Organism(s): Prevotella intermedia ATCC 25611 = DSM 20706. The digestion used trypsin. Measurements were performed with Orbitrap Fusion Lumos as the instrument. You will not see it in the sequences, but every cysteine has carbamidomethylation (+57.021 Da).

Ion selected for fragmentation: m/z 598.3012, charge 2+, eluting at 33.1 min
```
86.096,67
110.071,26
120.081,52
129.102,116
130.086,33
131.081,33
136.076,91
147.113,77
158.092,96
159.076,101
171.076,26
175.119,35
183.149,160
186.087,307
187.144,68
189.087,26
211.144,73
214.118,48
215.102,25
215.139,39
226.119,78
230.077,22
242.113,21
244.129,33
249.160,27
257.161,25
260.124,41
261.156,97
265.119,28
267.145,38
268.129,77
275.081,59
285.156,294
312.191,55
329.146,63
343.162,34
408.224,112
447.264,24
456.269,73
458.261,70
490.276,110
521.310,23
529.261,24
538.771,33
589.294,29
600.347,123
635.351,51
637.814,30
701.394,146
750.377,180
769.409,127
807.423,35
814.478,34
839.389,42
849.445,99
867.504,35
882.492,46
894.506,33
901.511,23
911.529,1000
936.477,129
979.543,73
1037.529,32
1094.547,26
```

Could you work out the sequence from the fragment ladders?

For precursor m/z 598.3012 and charge 2+: neutral mass 1194.588 Da.

y ions in order from the C-terminus, measured from water plus a proton (19.018):
y1 147.113: +128.095 = K
y2 261.156: +114.043 = N
y3 408.224: +147.068 = F
y4 521.310: +113.086 = L/I
y5 635.351: +114.041 = N
y6 750.377: +115.026 = D
y7 849.445: +99.068 = V
y8 936.477: +87.032 = S
y9 1037.529: +101.052 = T
y10 1094.547: +57.018 = G
What remains between the final y ion and the whole peptide (MH+)? 101.05 = T

For the b series, read from the N-terminus and start from a proton (1.007):
b2 159.076: +158.069 = a gap that could be A + S, or G + T
b3 260.124: +101.048 = T

The match is the peptide TGTSVDNIFNK. Its calculated mass is 1194.588 Da. Caveat: nothing in these steps tells L from I.

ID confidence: near certain
Interpreted peaks:
y1: 147.113
y2: 261.156
y3: 408.224
y4: 521.310
y5: 635.351
y6: 750.377
y7: 849.445
y8: 936.477
y9: 1037.529
y10: 1094.547
b2: 159.076
b3: 260.124
y1-H2O: 129.102
y1-NH3: 130.086
y2-NH3: 244.129
y10-H2O++: 538.771
b3-H2O: 242.113
b4-H2O: 329.146
a2: 131.081
precursor-H2O++: 589.294
DNI internal: 343.162
Imm-L/I: 86.096
Imm-F: 120.081
Likely co-fragmented peptide: NAVPITPTLNR/2 at m/z 598.34, with y1 175.119, b2 186.087, b3 285.156, y5 600.347, y6 701.394, y7 814.478, y8 911.529